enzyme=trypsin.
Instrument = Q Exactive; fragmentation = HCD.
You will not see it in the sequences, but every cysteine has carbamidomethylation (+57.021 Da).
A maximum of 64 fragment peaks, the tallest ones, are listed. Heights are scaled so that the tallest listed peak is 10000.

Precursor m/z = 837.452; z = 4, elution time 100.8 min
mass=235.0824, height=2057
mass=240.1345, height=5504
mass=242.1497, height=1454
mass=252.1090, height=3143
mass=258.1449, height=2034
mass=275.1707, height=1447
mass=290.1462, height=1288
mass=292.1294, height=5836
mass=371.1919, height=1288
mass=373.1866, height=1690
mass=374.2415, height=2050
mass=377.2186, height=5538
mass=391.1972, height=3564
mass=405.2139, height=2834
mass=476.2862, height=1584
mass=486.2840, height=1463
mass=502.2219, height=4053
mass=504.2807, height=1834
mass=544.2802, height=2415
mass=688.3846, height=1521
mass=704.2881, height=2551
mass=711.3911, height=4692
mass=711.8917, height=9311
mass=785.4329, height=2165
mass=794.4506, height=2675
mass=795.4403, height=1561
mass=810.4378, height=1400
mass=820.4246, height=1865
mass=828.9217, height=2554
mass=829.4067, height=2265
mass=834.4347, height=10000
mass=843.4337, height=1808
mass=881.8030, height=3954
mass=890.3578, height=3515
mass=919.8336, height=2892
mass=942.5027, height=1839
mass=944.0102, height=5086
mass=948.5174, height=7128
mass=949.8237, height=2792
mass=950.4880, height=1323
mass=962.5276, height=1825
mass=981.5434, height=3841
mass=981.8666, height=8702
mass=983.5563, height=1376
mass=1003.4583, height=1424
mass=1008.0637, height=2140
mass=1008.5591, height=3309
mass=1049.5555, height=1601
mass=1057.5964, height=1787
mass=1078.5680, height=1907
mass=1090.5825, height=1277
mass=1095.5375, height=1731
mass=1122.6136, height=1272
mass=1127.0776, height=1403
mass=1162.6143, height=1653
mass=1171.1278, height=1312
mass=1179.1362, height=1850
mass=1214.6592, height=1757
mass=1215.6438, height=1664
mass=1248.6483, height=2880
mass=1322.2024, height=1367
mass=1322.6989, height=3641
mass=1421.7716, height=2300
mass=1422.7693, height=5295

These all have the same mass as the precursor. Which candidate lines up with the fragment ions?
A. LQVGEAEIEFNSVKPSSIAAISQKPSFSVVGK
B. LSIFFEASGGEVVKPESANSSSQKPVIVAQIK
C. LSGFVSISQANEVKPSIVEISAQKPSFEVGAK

C, namely LSGFVSISQANEVKPSIVEISAQKPSFEVGAK. The b and y ions that match come to 2 for A, 2 for B and 22 for C.

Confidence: confident
Peak annotations: 275.17 (y(3)); 374.24 (y(4)); 834.43 (y(8)); 962.53 (y(9)); 1090.58 (y(10)); 1248.65 (y(12)); 795.44 (y(15)²⁺); 944.01 (y(18)²⁺); 1008.06 (y(19)²⁺); 1057.60 (y(20)²⁺); 1179.14 (y(22)²⁺); 1214.66 (y(23)²⁺); 1322.20 (y(25)²⁺); 881.80 (y(25)³⁺); 948.52 (y(27)³⁺); 981.54 (y(28)³⁺); 1049.56 (y(30)³⁺); 1078.57 (y(31)³⁺); 258.14 (b(3)); 405.21 (b(4)); 504.28 (b(5)); 1422.77 (b(27)²⁺); 240.13 (b(3)-H2O); 377.22 (a(4)); 476.29 (a(5)); 292.13 (internal-SGF); 391.20 (internal-SGFV); 1008.56 (y(19)²⁺ 13C); 1322.70 (y(25)²⁺ 13C)